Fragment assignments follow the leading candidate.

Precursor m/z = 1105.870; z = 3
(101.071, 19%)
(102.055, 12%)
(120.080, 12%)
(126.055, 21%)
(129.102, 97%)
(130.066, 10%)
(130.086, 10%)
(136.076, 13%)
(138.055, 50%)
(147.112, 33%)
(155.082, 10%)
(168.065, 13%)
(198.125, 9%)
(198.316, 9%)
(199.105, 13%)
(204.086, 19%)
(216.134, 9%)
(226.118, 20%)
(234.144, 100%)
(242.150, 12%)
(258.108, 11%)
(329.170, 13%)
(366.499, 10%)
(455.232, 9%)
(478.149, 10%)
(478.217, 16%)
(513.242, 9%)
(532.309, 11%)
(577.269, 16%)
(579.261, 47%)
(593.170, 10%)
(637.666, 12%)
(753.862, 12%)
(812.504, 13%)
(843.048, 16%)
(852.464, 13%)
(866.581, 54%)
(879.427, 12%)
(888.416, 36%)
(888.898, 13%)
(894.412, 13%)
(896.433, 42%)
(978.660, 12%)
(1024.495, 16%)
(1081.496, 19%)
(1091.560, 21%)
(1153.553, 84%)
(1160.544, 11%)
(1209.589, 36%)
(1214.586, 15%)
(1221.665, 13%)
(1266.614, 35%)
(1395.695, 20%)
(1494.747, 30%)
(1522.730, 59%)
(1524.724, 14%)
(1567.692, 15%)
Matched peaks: y2 (234.14), y1-H2O (129.10), b10 (1153.55), b13 (1522.73), y5 (579.26), b8 (896.43), y16-NH3++ (888.42), y11 (1209.59), b11 (1266.61), y1 (147.11), a13 (1494.75), internal QP (226.12), imm. Q (101.07), y10 (1081.50), y4 (478.22), b9 (1024.50), b10++ (577.27), b8-NH3 (879.43), internal LQ (242.15), imm. E (102.06), internal QE (258.11), y1-NH3 (130.09), y2-H2O (216.13)
Call: ADDPLRLDQELQQPQTQEKTSNSLTEDSK picked at isotope +1 (moderate)
Observed mass: 3314.588 Da (M+1 peak)

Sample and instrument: The sample under study is from Homo sapiens. Peptides were generated by digestion with trypsin. The method of fragmentation was HCD.